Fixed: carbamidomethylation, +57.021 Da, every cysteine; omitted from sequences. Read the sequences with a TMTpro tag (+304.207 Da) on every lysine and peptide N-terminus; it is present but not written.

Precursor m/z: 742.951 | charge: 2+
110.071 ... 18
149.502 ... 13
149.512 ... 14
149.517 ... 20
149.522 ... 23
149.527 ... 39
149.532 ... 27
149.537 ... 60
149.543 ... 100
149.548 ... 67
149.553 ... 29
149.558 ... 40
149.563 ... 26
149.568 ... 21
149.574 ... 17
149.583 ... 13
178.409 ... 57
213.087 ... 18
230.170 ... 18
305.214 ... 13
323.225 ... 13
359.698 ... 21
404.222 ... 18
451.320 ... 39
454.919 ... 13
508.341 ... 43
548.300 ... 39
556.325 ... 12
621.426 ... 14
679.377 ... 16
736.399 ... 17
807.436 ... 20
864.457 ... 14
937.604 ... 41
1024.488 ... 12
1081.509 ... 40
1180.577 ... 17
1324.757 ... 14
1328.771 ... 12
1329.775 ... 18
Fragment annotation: 451.320 y_1; 937.604 y_5; 548.300 b_2; 305.214 cleaved tag
Call: QDPYLLK
Match probability: 85%
Chemical formula: C57[13C]14H115N11[15N]4O18
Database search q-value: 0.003
Taxon: Homo sapiens
Observed mass: 1483.887 Da
Stretches of unproven order: Q1-D2, P3-L6

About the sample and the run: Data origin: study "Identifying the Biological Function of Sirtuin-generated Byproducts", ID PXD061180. Organism: Homo sapiens. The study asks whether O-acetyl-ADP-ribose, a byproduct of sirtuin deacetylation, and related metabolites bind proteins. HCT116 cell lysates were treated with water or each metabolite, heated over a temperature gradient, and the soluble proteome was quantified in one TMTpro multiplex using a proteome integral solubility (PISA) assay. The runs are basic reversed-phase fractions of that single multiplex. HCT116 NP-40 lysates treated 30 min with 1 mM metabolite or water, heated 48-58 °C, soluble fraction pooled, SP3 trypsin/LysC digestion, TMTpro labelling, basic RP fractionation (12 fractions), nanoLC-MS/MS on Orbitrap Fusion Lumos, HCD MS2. Sample conditions: strain: HCT116; material: cell lysate; extract: soluble fraction after 48-58 °C heat gradient; multiplexed treatments: water control, O-acetyl-ADP-ribose, ADP-ribose, nicotinamide, NAD, AMP (1 mM each). Proteins were subjected to digestion with trypsin. The instrument in this experiment was Orbitrap Fusion Lumos; ions were fragmented by HCD.